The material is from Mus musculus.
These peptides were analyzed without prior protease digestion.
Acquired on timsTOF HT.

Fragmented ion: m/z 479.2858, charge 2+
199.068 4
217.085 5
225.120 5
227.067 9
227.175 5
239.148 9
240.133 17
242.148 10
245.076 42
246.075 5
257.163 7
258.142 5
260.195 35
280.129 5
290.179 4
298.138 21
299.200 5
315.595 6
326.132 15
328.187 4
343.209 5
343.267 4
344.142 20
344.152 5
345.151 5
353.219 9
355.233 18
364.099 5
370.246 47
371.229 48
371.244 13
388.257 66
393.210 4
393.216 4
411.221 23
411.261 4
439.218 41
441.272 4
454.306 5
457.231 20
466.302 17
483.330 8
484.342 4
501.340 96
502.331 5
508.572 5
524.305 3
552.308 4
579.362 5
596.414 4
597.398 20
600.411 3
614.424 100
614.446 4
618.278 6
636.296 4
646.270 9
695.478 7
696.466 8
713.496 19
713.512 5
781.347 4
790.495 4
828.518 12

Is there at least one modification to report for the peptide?
No.

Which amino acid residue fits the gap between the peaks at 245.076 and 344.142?
The peaks are 99.066 apart, matching valine (V) with residue mass 99.068.

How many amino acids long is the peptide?
The peptide has 8 residues.

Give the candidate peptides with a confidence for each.
EDVLIQKL (98%)

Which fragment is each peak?
y2: 260.195
y3: 388.257
y4: 501.340
y5: 614.424
y6: 713.496
y7: 828.518
b2: 245.076
b3: 344.142
b4: 457.231
y3-H2O: 370.246
y3-NH3: 371.229
y4-H2O: 483.330
y5-NH3: 597.398
y5-NH3 2+: 299.200
y6-NH3: 696.466
b2-H2O: 227.067
b3-H2O: 326.132
b4-H2O: 439.218
b5-H2O: 552.308
a2: 217.085
LI internal: 227.175
IQ internal: 242.148
QK internal: 257.163
DVL internal: 328.187
LIQ internal: 355.233
DVLI internal: 441.272
VLIQ internal: 454.306